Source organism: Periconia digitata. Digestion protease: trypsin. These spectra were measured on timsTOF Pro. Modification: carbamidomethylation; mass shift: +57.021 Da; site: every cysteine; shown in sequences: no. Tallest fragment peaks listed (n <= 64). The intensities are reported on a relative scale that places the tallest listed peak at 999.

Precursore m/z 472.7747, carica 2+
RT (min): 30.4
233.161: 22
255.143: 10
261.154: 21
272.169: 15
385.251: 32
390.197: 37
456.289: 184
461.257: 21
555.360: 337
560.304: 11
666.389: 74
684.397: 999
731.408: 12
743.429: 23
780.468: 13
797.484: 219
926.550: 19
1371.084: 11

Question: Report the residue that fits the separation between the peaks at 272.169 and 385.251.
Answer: The interval measures 113.082 and matches leucine or isoleucine (L/I), residue mass 113.084.

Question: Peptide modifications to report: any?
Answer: Nope.

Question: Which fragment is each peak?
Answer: 272.169 y2 +PR, 385.251 y3 +I, 456.289 y4 +A, 555.360 y5 +V, 684.397 y6 +E, 797.484 y7 +L, 261.154 b2 +FL, 390.197 b3 +E, 560.304 b5 +VA, 255.143 y2-NH3, 666.389 y6-H2O, 780.468 y7-NH3, 233.161 a2

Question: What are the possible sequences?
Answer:
#1 FLEVAIPR [high, 99%]

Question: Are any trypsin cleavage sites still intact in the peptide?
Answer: Count: 0.

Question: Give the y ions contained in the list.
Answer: y2, y3, y4, y5, y6 and y7.

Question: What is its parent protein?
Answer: Methyltransferase domain-containing protein (PDIGIT_LOCUS9008, A0A9W4UH79), residues 170 to 177.